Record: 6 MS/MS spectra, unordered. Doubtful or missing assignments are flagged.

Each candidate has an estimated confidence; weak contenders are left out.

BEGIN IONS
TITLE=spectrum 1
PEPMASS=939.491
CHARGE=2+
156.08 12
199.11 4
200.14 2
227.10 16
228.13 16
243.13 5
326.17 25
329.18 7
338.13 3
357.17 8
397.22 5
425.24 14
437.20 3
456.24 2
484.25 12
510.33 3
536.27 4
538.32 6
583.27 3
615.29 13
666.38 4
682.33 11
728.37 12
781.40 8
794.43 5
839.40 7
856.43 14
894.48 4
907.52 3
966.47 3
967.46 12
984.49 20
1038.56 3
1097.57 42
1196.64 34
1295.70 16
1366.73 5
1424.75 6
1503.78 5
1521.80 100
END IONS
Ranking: {"GGLEPEVVLQQLMSGLAH": "99%"}
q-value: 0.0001 | Cleavage: one end was not made by the enzyme
Fragment annotation:
156.08,y1
199.11,EP-CO internal
200.14,a3
227.10,EP internal
228.13,b3
243.13,LE internal
326.17,PEV internal
329.18,a4
357.17,b4
397.22,y4
425.24,PEVV internal
484.25,y5
538.32,PEVVL internal
583.27,b6
615.29,y6
666.38,PEVVLQ internal
682.33,b7
728.37,y7
781.40,b8
839.40,y8-NH3
856.43,y8
894.48,b9
966.47,y9-H2O
967.46,y9-NH3
984.49,y9
1097.57,y10
1196.64,y11
1295.70,y12
1424.75,y13
1503.78,y14-H2O
1521.80,y14

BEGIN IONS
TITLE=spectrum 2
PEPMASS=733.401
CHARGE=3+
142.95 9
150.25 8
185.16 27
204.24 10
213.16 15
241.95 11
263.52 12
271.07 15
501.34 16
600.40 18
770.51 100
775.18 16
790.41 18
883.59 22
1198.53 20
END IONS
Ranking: {"IVGFMDHEAESVLAVVAAVLK": "90%"}
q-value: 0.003 | Cleavage: one end was not made by the enzyme
Fragment annotation:
185.16,a2
213.16,b2
501.34,y5
600.40,y6
770.51,y8
883.59,y9

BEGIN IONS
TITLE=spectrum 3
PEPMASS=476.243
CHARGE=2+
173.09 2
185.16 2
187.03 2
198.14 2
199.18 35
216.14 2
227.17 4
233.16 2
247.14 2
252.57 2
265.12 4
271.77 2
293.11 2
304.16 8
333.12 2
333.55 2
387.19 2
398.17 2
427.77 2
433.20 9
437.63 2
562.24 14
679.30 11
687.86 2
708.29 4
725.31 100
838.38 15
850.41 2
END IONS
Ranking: {"ILYQNTEA": "35%"}
Fragment annotation:
199.18,a2
227.17,b2
562.24,y5
708.29,y6-NH3
725.31,y6
838.38,y7

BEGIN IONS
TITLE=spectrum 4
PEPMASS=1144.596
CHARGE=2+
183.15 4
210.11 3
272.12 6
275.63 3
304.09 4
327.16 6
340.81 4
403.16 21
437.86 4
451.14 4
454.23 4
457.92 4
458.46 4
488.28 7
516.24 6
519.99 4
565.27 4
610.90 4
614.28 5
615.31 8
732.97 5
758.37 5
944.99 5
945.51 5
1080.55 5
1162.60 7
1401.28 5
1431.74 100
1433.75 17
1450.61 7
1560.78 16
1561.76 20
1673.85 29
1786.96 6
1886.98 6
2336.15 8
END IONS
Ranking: {"VGDMVLLEPLNEETFINNLK": "90%"}
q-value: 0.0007 | Cleavage: one end was not made by the enzyme
Fragment annotation:
272.12,b3
304.09,GDM internal
403.16,b4
454.23,EPLN internal
488.28,y4
615.31,b6
1431.74,y12
1560.78,y13
1673.85,y14
1786.96,y15

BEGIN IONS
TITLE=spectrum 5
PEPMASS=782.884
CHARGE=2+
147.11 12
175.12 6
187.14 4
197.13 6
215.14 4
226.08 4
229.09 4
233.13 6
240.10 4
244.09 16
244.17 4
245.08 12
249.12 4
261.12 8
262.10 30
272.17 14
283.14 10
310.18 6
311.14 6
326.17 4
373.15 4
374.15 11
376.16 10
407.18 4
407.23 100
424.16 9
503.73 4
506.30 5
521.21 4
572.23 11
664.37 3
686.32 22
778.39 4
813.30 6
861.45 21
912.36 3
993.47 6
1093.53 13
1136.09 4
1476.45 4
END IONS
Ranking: {"LTEQNSNNSAVPYK": "99%"}
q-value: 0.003 | Cleavage: one end was not made by the enzyme
Fragment annotation:
147.11,y1
187.14,a2
197.13,b2-H2O
215.14,b2
310.18,y2
326.17,b3-H2O
407.23,y3
506.30,y4
664.37,y6
1093.53,y10

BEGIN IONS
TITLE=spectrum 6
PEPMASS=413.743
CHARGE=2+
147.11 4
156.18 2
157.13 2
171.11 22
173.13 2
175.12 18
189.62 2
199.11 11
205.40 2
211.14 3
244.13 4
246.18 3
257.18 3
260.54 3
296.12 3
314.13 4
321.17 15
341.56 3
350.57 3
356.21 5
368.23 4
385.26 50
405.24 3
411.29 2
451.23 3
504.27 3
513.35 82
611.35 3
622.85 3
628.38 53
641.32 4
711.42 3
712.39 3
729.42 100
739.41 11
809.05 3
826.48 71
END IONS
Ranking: {"PTDKPLR": "99%"}
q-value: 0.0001
Fragment annotation:
171.11,a2
175.12,y1
199.11,b2
211.14,PL internal
244.13,DK internal
257.18,y4^2
296.12,b3-H2O
314.13,b3
356.21,y6-H2O^2
368.23,y3-NH3
385.26,y3
513.35,y4
611.35,y5-NH3
628.38,y5
729.42,y6
826.48,p

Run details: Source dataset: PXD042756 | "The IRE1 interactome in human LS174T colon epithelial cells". Sample origin: Homo sapiens. Affinity purification mass spectrometry in LS174T colon epithelial cells compared interaction partners of FLAG-tagged IRE1beta and IRE1alpha against empty-vector control cells. Transgene expression was induced with doxycycline, with three pulldown repeats per condition. The enzyme used for digestion was trypsin. Acquisition was done on Q Exactive. Multiply charged fragments may be listed at their singly charged m/z, since the data were charge-deconvoluted.